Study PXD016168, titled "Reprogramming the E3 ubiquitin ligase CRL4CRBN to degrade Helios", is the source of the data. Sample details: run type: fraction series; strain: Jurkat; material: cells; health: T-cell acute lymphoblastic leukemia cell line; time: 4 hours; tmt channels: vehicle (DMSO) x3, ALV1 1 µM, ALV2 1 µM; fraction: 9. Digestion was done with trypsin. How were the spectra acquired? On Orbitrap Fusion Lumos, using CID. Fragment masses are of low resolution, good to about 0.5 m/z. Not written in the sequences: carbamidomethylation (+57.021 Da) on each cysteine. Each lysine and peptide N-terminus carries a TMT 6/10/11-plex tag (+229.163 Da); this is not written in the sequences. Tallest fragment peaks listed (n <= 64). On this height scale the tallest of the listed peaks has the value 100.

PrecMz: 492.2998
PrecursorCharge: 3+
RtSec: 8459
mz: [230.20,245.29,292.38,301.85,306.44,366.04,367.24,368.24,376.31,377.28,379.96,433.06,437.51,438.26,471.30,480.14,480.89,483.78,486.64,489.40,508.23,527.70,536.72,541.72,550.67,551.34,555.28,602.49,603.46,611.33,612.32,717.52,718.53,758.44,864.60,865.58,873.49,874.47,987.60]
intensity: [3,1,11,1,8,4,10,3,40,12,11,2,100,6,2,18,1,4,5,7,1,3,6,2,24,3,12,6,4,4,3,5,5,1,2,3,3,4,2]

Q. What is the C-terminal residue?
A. Lysine (K).

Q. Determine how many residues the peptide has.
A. Length: 8 residues.

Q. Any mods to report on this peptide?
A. No, none to report.

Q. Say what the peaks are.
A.
376.31	y1 +K
489.40	y2 +L
602.49	y3 +L
717.52	y4 +D
864.60	y5 +F
433.06	y5^2
555.28	y7^2 +PF
367.24	b1 +H
611.33	b3 +PF
306.44	b3^2
758.44	b4 +F
379.96	b4^2
873.49	b5 +D
437.51	b5^2
550.67	b7^2 +LL
368.24	b1+i
377.28	y1+i

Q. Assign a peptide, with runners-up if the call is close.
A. HPFFDLLK
Reliability: confident

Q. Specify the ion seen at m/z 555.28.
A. Assignment for m/z 555.28: y7^2, i.e. the last 7 residues (PFFDLLK), charge 2+.

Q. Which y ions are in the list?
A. y1, y2, y3, y4, y5 and y7.

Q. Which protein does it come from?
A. Dual specificity protein kinase CLK1 (CLK1, P49759), residues 474 to 481; the same sequence is also encoded elsewhere (other genes: 1).